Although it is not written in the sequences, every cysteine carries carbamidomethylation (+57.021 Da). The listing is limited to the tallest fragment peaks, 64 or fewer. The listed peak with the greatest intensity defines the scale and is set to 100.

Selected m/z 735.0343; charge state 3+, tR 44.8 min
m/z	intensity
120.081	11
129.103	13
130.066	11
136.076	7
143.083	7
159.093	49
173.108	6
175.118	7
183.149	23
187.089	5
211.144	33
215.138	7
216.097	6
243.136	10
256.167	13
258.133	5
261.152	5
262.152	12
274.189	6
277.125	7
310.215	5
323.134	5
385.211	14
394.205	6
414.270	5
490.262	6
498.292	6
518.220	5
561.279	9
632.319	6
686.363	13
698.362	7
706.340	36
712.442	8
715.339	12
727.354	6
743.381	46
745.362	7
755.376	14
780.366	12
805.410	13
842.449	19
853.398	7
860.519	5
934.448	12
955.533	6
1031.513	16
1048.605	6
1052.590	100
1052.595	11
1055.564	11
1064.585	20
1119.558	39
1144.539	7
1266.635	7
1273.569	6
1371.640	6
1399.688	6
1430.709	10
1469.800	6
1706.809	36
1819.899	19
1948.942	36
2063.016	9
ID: AALELFEYFGKEVSEVESR, probability 99%
Modifications: none
Chemical formula: C100H151N23O33
Intensity explained: 24%
Backbone bonds with an ion: 13 of 18
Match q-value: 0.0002
Precursor neutral mass: 2202.081 Da
Residues whose order the peaks leave open: F6-E7, G10-K11, S14-E15, V16-E17
Marked peaks: {"175.118": "y1", "262.152": "y2", "490.262": "y4", "706.340": "y6", "805.410": "y7", "934.448": "y8", "1119.558": "y10", "1266.635": "y11", "715.339": "y12^2", "853.398": "y14^2", "143.083": "b2", "256.167": "b3", "385.211": "b4", "498.292": "b5", "394.205": "y7-H2O^2", "120.081": "imm F", "136.076": "imm Y"}

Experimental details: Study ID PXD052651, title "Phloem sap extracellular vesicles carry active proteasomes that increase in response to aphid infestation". Taxon: Cucumis melo var. momordica. Sample conditions: material: phloem sap extracellular vesicles. The peptides come from proteins digested with trypsin. What were the spectra measured on? TripleTOF 5600.